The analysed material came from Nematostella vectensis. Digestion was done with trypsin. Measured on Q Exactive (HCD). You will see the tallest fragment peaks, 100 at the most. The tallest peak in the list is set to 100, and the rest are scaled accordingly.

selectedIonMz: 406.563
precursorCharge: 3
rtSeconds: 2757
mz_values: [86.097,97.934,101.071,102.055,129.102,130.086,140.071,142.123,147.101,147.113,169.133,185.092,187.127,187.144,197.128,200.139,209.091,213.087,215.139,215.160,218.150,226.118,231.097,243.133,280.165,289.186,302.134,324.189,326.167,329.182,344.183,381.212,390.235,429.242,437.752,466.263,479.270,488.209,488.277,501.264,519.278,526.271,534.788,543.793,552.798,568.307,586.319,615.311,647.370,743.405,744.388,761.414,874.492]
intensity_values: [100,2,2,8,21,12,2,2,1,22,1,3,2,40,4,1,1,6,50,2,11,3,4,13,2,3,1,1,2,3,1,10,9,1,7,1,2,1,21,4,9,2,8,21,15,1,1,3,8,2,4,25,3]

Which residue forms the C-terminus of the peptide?
K, lysine.

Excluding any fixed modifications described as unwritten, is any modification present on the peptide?
No reportable modification.

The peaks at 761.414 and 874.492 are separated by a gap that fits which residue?
Observed difference: 113.078. Matching residue: leucine or isoleucine (L/I). Residue mass: 113.084.

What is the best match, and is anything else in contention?
#1 LETINKETAAK: very high

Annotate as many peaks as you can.
147.113 = y1, 218.150 = y2, 289.186 = y3, 390.235 = y4, 519.278 = y5, 647.370 = y6, 324.189 = y6++, 761.414 = y7, 381.212 = y7++, 874.492 = y8, 437.752 = y8++, 488.277 = y9++, 552.798 = y10++, 243.133 = b2, 344.183 = b3, 129.102 = y1-H2O, 130.086 = y1-NH3, 200.139 = y2-H2O, 501.264 = y5-H2O, 743.405 = y7-H2O, 744.388 = y7-NH3, 429.242 = y8-NH3++, 479.270 = y9-H2O++, 543.793 = y10-H2O++, 326.167 = b3-H2O, 215.139 = a2, 213.087 = ET-H2O internal, 231.097 = ET internal, 302.134 = ETA internal, 329.182 = TIN internal, 86.097 = imm L/I, 102.055 = imm E

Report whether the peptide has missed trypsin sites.
Missed sites: 1, after K6.